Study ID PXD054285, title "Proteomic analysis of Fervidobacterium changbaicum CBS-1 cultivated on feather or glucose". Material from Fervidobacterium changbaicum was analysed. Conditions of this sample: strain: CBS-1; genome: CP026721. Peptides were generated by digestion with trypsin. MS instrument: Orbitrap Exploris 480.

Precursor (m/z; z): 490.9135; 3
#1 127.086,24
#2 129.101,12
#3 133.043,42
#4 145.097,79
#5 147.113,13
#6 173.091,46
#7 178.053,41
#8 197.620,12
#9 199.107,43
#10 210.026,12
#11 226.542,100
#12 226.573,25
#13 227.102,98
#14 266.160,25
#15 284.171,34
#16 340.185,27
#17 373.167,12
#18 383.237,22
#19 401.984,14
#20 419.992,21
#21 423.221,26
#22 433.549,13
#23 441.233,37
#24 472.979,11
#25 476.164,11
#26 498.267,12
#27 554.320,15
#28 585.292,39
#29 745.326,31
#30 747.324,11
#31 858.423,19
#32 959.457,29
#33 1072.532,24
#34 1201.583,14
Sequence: ATPELTLC[+57.0215]SDVHK
Confidence: confident
Modified residues: carbamidomethylation on C8
Chemical formula: C62H103N17O22S
Calculated mass: 1469.7184 Da
Intensity explained: 55%
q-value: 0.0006
Protein match: Uncharacterized protein (CBS1_07155, A0AAE5XCQ6)
Observed mass: 1469.719 Da
Matched peaks: 145.097 (a2), 173.091 (b2), 133.043 (Imm-C(cam)), 585.292 (y5), 441.233 (internal TPEL), 284.171 (y2), 745.326 (y6), 959.457 (y8), 340.185 (internal PEL), 266.160 (y2-H2O), 1072.532 (y9), 383.237 (y3), 858.423 (y7), 554.320 (internal PELTL), 1201.583 (y10), 147.113 (y1), 433.549 (y11^3), 129.101 (y1-H2O), 498.267 (y4), 373.167 (y6^2)